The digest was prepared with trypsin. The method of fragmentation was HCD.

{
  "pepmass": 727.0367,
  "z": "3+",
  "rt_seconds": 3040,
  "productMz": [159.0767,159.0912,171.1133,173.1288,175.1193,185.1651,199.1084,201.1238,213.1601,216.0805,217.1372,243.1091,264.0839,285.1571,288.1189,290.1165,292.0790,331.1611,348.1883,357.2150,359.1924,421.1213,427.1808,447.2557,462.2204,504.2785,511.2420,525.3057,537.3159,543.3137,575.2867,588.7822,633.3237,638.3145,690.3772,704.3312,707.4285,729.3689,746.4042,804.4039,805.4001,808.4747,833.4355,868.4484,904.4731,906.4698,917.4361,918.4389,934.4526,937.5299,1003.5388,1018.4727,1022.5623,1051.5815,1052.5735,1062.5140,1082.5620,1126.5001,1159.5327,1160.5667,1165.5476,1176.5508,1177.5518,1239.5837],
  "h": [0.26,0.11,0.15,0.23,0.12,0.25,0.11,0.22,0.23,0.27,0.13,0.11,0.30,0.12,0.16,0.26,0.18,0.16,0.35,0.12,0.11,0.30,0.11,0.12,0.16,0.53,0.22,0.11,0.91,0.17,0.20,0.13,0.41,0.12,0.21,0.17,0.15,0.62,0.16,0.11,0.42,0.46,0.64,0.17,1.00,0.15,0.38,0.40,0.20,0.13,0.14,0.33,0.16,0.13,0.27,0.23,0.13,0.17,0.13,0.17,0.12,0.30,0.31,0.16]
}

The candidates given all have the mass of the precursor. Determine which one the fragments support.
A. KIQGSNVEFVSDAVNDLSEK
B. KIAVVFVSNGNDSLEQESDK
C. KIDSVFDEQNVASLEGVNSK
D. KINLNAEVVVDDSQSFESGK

Option C. Match counts for b and y ions: 4 for A, 0 for B, 17 for C and 0 for D.

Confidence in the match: 0.99
Labelled peaks:
- 159.0767: internal-AS
- 171.1133: internal-VA
- 173.1288: internal-SL-CO
- 201.1238: internal-SL
- 243.1091: internal-QN
- 285.1571: internal-NVA
- 331.1611: y3-NH3
- 348.1883: y3
- 357.2150: b3
- 447.2557: y4
- 504.2785: y5
- 525.3057: b5-H2O
- 543.3137: b5
- 588.7822: b10++
- 633.3237: y6
- 638.3145: b11++
- 690.3772: b6
- 729.3689: y7-NH3
- 746.4042: y7
- 805.4001: b7
- 833.4355: y8
- 904.4731: y9
- 934.4526: b8
- 1003.5388: y10
- 1062.5140: b9
- 1159.5327: b10-NH3
- 1176.5508: b10
- 1177.5518: b10 13C
Likely also present: C(+57.02)MELIDEVAEDK (2+, m/z 726.32): b2 292.0790, b3 421.1213, y4 462.2204, y8 918.4389, y10 1160.5667